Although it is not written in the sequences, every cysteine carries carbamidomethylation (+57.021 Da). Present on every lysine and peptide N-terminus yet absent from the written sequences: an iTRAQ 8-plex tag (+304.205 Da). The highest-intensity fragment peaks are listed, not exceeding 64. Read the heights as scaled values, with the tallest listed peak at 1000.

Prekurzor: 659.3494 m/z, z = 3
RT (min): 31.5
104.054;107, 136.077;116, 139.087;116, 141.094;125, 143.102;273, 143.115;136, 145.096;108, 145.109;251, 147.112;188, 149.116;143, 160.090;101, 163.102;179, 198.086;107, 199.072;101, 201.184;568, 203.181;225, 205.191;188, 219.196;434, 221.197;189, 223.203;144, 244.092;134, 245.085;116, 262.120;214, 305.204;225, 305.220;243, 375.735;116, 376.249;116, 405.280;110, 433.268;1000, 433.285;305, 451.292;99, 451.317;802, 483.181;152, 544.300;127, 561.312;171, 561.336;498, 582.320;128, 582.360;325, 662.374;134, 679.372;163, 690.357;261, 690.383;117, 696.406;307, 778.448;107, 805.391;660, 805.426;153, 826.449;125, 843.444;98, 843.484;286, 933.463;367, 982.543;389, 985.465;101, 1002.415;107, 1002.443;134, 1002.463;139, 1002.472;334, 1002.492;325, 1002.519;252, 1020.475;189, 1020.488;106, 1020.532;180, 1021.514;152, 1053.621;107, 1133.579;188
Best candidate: QQEDQSLFNMK
Estimated confidence: 99%
Competing matches: none found
Calculated monoisotopic mass: 1975.0294 Da; Bond coverage: 10 of 10; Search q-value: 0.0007; Protein: Ring finger protein 213 (RNF213, A0ABI7Z923); Residues: 3658-3668; Organism: Felis catus; Measured neutral mass: 1975.026 Da; Stretches of unproven order: none
Peak identities:
433.27: b1
451.32: y1
805.39: b4
561.34: b2
933.46: b5
1002.47: b6-H2O
582.36: y2
696.41: y3
843.48: y4
262.12: FN internal
1133.58: b7
679.37: y3-NH3
662.37: a3
244.09: DQ internal
544.30: b2-NH3
826.45: y4-NH3
690.38: b3
405.28: a1
104.05: imm M
1020.49: b6

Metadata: The sample comes from Felis catus. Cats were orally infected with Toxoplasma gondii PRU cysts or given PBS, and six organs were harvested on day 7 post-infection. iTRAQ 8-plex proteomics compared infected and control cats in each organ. The sample: time: 7 days post-infection. Digestion protease: trypsin. The mass spectrometer used for acquisition was TripleTOF 5600.